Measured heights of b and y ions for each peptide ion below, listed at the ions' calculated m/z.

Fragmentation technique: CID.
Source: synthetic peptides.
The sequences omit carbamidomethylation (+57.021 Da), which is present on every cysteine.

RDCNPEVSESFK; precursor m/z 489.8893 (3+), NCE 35
(696.356,100) y(6); (461.729,93) y(8) 2+;
(546.209,69) b(4); (386.656,67) b(6) 2+;
(597.288,66) y(5); (436.190,58) b(7) 2+;
(772.304,22) b(6); (322.134,22) b(5) 2+;
(479.706,20) b(8) 2+; (348.682,16) y(6) 2+;
(510.256,11) y(4); (432.166,7) b(3);
(661.278,5) b(11) 2+; (381.213,5) y(3);
(587.743,4) b(10) 2+; (299.148,4) y(5) 2+;
(825.399,4) y(7); (922.452,3) y(8);
(273.608,3) b(4) 2+; (544.227,3) b(9) 2+;
(272.135,2) b(2); (294.181,2) y(2);
(518.751,1) y(9) 2+; (871.373,1) b(7);
(656.280,1) y(11) 2+; (147.113,1) y(1);
(216.587,1) b(3) 2+; (255.632,1) y(4) 2+;
(191.110,1) y(3) 2+; (958.405,1) b(8);
(1087.447,1) b(9); (1174.479,1) b(10)

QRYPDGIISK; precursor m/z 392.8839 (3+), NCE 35
(347.229,100) y(3); (517.334,39) y(5);
(330.659,25) b(5) 2+; (365.211,15) y(7) 2+;
(415.711,14) b(7) 2+; (234.145,13) y(2);
(448.230,12) b(3); (515.769,8) b(9) 2+;
(359.169,7) b(6) 2+; (632.361,7) y(6);
(524.793,6) y(9) 2+; (717.331,6) b(6);
(446.742,6) y(8) 2+; (174.118,6) y(3) 2+;
(460.313,5) y(4); (147.113,4) y(1);
(285.167,4) b(2); (472.253,4) b(8) 2+;
(259.171,4) y(5) 2+; (660.310,4) b(5);
(143.087,3) b(2) 2+; (230.660,3) y(4) 2+;
(729.414,2) y(7); (830.416,1) b(7);
(224.619,1) b(3) 2+; (273.145,1) b(4) 2+;
(316.684,1) y(6) 2+; (892.477,1) y(8);
(545.283,1) b(4); (943.500,1) b(8)

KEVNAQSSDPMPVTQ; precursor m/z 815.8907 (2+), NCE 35
(742.856,100) b(14) 2+; (1187.536,70) b(11);
(471.256,69) b(4); (444.245,44) y(4);
(959.443,37) b(9); (787.365,33) y(7);
(670.352,32) b(6); (672.339,31) y(6);
(1383.657,23) b(13); (961.430,15) y(9);
(757.384,14) b(7); (844.416,13) b(8);
(1484.705,13) b(14); (542.293,11) b(5);
(692.332,11) b(13) 2+; (1373.637,9) y(13);
(642.798,9) b(12) 2+; (1274.568,7) y(12);
(1089.488,7) y(10); (874.398,7) y(8);
(248.124,6) y(2); (575.286,6) y(5);
(1160.525,6) y(11); (357.213,5) b(3);
(258.145,4) b(2); (1284.589,3) b(12);
(347.193,3) y(3); (1502.679,2) y(14);
(1056.496,2) b(10); (422.712,2) b(8) 2+;
(379.196,1) b(7) 2+; (480.225,1) b(9) 2+